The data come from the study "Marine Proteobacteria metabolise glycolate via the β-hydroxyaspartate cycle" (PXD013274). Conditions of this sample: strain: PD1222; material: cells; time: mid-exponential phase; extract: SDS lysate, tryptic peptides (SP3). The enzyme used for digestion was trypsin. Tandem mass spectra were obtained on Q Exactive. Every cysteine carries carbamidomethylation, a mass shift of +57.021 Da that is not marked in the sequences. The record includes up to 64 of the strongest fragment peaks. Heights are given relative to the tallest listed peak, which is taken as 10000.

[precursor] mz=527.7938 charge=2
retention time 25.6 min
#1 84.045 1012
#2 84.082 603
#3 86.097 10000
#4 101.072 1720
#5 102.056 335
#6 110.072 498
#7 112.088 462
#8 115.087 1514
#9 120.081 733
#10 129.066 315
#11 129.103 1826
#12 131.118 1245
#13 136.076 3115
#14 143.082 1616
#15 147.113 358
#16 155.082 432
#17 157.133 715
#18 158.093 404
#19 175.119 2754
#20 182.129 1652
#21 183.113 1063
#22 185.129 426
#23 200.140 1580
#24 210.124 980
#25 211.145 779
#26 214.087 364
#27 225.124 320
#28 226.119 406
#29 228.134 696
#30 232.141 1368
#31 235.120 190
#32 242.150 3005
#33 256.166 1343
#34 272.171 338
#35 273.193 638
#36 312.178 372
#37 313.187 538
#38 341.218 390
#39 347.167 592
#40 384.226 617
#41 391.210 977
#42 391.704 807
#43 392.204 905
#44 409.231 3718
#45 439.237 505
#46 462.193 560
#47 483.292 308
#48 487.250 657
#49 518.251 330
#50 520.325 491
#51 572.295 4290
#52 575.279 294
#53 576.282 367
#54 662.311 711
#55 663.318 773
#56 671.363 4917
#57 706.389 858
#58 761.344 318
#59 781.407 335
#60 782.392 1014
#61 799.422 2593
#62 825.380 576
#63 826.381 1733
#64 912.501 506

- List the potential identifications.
  AALQVYPHR
Confidence: confident
Could also be: n/a

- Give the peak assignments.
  {"86.097": "imm. L/I", "671.363": "y5", "572.295": "y4", "409.231": "y3", "136.076": "imm. Y", "242.150": "LQ internal", "175.119": "y1", "799.422": "y6", "101.072": "imm. Q", "143.082": "b2", "115.087": "a2", "256.166": "b3", "782.392": "y6-NH3", "84.045": "imm. Q-NH3", "392.204": "y3-NH3", "391.704": "y6-NH3++", "157.133": "AL-CO internal", "384.226": "b4", "313.187": "ALQ internal", "912.501": "y7", "110.072": "imm. H", "112.088": "imm. R-NH3", "185.129": "AL internal", "158.093": "y1-NH3", "341.218": "LQV internal", "312.178": "y2", "483.292": "b5", "235.120": "PH internal"}
Likely interfering peptide: QVYSIDDGR [z=2] - b2 228.134, y2 232.141, y3 347.167, y4 462.193, y5 575.279, y6 662.311, y7 825.380